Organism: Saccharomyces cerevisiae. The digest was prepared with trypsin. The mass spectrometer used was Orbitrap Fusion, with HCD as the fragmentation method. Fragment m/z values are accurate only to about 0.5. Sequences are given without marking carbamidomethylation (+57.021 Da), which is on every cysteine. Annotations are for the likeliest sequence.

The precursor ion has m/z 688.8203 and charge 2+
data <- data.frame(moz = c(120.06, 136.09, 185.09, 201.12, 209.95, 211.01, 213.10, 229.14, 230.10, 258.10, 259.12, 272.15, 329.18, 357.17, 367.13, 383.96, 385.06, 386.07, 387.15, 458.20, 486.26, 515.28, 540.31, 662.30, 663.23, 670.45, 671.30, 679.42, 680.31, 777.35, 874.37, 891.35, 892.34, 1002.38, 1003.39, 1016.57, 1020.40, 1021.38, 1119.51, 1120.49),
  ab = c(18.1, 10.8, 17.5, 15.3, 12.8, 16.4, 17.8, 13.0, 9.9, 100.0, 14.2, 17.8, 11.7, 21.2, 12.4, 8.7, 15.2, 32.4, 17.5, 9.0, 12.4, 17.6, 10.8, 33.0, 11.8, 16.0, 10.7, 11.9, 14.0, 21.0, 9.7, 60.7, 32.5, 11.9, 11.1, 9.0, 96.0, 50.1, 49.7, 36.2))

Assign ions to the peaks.
mz,ion
120.06,imm F
258.10,b3+
272.15,y2+
329.18,a4+
357.17,b4+
386.07,y3+
458.20,a5+
486.26,b5+
515.28,y4+
662.30,y5+
663.23,y5+ 13C
777.35,y6+
874.37,y7-NH3+
891.35,y7+
892.34,y7+ 13C
1002.38,y8-H2O+
1020.40,y8+
1021.38,y8+ 13C
1119.51,y9+
1120.49,y9+ 13C

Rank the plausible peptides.
SGIVENDFENR[Label:13C(6)15N(4)]S
ID confidence: 99%

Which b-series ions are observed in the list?
b3, b4 and b5.

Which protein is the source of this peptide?
Oligomycin resistance ATP-dependent permease YOR1 (YOR1, P53049), residues 1466 to 1477.